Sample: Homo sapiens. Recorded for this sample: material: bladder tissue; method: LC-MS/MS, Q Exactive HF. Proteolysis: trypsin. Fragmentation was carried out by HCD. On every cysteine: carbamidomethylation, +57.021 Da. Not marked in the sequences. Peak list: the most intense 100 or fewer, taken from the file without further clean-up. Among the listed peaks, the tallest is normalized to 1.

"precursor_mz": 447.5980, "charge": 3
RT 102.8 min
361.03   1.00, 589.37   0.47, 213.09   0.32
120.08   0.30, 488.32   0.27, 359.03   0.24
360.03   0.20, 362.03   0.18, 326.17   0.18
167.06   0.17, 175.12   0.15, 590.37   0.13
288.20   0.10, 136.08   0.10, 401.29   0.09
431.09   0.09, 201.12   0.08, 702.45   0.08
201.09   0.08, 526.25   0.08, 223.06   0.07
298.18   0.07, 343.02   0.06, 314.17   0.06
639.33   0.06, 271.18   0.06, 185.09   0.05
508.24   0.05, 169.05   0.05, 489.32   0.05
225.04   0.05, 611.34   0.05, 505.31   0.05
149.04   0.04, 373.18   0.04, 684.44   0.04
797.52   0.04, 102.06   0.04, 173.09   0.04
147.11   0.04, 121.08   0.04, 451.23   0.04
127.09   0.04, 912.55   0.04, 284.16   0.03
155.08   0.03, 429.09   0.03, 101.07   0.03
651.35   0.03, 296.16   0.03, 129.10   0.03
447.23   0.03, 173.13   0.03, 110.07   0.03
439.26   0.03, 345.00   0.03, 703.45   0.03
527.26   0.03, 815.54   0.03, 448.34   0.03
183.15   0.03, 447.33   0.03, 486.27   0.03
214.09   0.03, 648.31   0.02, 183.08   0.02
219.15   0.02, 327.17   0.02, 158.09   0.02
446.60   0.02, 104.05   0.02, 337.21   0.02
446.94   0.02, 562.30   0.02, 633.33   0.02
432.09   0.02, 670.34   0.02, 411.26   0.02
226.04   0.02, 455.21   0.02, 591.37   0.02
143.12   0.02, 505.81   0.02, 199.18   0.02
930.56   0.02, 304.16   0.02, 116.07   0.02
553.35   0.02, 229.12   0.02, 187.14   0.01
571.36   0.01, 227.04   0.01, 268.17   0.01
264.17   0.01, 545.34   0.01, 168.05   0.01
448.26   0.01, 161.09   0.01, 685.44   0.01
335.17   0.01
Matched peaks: 102.06 (a1), 158.09 (y1-NH3), 173.09 (a2), 175.12 (y1), 183.08 (b2-H2O), 201.09 (b2), 271.18 (y2-NH3), 288.20 (y2), 296.16 (b3-H2O), 314.17 (b3), 326.17 (internal LPD), 327.17 (internal LPD M+1), 401.29 (y3), 439.26 (internal LPDI), 488.32 (y4), 489.32 (y4 M+1), 505.31 (y9-H2O++), 505.81 (y9-H2O++ M+1), 508.24 (b5-H2O), 526.25 (b5), 527.26 (b5 M+1), 571.36 (y5-H2O), 589.37 (y5), 590.37 (y5 M+1), 591.37 (y5 M+2), 611.34 (a6), 639.33 (b6), 684.44 (y6-H2O), 685.44 (y6-H2O M+1), 702.45 (y6), 703.45 (y6 M+1), 797.52 (y7-H2O), 815.54 (y7), 912.55 (y8-H2O), 930.56 (y8)
Call: EALPDILTSIIR, 0.99
Theoretical neutral mass: 1339.7711 Da
Matched intensity: 37%
Cleavages seen: 10 of 11
From protein: Lon protease homolog 2, peroxisomal (LONP2, Q86WA8)
Residues: 181-192
Order not fixed by the main ion series: E1-A2